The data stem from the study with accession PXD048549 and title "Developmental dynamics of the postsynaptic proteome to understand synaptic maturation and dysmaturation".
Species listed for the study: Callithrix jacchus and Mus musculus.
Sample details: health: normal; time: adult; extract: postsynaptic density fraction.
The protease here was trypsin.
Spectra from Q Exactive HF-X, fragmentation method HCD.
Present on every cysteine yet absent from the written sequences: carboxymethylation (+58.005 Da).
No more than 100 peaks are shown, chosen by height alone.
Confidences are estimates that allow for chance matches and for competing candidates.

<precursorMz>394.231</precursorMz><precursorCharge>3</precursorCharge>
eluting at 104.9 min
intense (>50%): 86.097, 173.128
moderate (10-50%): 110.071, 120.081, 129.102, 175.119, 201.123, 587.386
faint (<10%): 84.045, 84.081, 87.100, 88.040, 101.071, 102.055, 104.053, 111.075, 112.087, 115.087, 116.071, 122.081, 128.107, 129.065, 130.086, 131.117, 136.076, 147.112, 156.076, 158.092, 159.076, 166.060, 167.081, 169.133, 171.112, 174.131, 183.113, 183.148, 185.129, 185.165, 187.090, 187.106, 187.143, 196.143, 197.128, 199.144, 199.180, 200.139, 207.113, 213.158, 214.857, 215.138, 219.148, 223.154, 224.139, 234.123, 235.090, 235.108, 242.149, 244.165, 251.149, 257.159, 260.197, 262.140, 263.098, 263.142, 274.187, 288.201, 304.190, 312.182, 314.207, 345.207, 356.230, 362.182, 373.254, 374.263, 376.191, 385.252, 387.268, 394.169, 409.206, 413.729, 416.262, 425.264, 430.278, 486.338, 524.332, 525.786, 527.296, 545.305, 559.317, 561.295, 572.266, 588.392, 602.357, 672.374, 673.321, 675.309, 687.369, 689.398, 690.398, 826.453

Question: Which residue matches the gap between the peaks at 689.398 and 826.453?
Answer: The difference is 137.055, which corresponds to histidine (H), residue mass 137.059.

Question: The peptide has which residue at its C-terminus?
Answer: That is arginine (R).

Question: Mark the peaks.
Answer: 175.12: y1 +R | 288.20: y2 +L | 387.27: y3 +V | 602.36: y5 +SQ | 689.40: y6 +S | 345.21: y6^2+ | 826.45: y7 +H | 413.73: y7^2+ | 242.15: b2 +IQ | 158.09: y1-NH3 | 672.37: y6-NH3 | 525.79: y9-NH3^2+ | 224.14: b2-H2O | 84.05: imm Q-NH3 | 86.10: imm L/I | 101.07: imm Q | 110.07: imm H | 112.09: imm R-NH3 | 87.10: imm L/I 13C | 111.08: imm H 13C | 690.40: y6 13C

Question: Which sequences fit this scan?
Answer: IQLHSSQVLR
How sure: 0.99
Competing matches: n/a

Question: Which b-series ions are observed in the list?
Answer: b2.

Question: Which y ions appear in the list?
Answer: y1, y2, y3, y5, y6 and y7.